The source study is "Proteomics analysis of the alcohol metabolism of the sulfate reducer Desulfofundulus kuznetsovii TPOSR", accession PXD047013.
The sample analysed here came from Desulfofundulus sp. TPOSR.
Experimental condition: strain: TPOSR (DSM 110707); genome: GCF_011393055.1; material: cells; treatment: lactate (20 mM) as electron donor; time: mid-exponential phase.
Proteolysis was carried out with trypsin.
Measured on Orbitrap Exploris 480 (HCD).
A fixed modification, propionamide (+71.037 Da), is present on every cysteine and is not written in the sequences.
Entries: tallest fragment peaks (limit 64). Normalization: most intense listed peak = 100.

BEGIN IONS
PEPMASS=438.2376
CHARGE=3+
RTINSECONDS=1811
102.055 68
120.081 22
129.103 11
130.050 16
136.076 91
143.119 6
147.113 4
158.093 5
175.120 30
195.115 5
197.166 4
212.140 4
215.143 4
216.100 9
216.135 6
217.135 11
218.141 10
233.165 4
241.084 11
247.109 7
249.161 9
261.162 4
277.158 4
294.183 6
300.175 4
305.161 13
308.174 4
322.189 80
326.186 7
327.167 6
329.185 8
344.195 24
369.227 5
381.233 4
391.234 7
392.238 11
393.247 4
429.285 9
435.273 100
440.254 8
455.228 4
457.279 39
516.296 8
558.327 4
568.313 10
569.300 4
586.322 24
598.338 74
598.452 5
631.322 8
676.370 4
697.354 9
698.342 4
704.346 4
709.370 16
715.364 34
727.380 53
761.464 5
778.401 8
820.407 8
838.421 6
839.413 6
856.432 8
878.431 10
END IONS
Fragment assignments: y(1) at 175.120; y(2) at 322.189; y(3) at 435.273; y(3)++ at 218.141; y(4) at 598.338; y(5) at 727.380; y(6) at 856.432; b(2) at 216.135; b(3) at 344.195; b(4) at 457.279; b(5) at 586.322; b(6) at 715.364; b(7) at 878.431; y(1)-NH3 at 158.093; y(2)-NH3 at 305.161; y(5)-H2O at 709.370; y(6)-H2O at 838.421; b(3)-H2O at 326.186; b(3)-NH3 at 327.167; b(4)-NH3 at 440.254; b(5)-H2O at 568.313; b(5)-NH3 at 569.300; b(6)-H2O at 697.354; b(6)-NH3 at 698.342; a(4) at 429.285; a(5) at 558.327; internal SQ at 216.100; internal LF-CO at 233.165; internal YL-CO at 249.161; internal LF at 261.162; internal YL at 277.158; internal SQL at 329.185; imm. E at 102.055; imm. F at 120.081; imm. Y at 136.076
Match: KSQLEEYLFR
Reliability: very high, 99%
Formula: C60H93N15O18; Precursor error: +6.6 ppm; Intensity explained: 81%; Protein: Threonine--tRNA ligase (thrS, A0A1M6F7E6); Protein positions: 225-234; Order not shown by the fragments: K1-S2